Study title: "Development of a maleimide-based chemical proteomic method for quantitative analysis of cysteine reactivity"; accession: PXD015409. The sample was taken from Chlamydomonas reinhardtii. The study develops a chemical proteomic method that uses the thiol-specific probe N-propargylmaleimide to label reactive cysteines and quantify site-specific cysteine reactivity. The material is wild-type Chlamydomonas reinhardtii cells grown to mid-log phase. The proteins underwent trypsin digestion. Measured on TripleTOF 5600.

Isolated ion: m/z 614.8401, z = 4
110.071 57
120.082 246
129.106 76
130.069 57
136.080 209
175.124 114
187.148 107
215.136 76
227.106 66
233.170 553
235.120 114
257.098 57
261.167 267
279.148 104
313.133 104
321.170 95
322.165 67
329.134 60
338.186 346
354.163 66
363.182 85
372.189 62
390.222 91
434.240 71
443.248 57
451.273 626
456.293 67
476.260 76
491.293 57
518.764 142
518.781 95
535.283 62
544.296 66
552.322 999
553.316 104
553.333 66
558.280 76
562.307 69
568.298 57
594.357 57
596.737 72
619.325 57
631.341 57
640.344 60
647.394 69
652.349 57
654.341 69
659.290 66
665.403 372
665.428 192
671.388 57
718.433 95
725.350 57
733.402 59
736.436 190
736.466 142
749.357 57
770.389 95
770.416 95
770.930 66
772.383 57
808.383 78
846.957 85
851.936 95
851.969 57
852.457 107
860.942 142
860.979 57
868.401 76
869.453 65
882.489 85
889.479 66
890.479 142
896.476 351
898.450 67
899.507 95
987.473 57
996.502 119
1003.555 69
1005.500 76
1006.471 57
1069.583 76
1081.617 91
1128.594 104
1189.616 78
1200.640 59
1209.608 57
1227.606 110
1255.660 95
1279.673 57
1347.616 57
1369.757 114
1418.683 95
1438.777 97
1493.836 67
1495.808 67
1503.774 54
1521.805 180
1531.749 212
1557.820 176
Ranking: {"FLLDNYKPHQLSTYALTLYR": "99%"}
PTMs: none
Molecular formula: C116H174N28O31
Calculated mass: 2455.2900 Da
Cleavages seen: 11 of 19
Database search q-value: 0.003
From protein: Uncharacterized protein (CHLRE_17g722350v5, A8J6H1)
Organism: Chlamydomonas reinhardtii
Stretches of unproven order: L3-P8, Q10-L11, S12-T13, Y19-R20
What each peak is:
H immonium 110.07
F immonium 120.08
Y immonium 136.08
a2 233.17
b2 261.17
y2 338.19
internal-PHQ 363.18
y3-NH3 434.24
y3 451.27
internal-LTLY 491.29
y4-NH3 535.28
y9²⁺ 544.30
y4 552.32
y5-H2O 647.39
y5 665.40
y6-H2O 718.43
y12²⁺ 733.40
y6 736.44
b6-NH3 749.36
y19³⁺ 770.42
b14-H2O²⁺ 851.94
b14²⁺ 860.94
y7-NH3 882.49
b15²⁺ 896.48
y7 899.51
y9-H2O 1069.58
b9 1128.59
b11 1369.76
b12-H2O 1438.78
b13 1557.82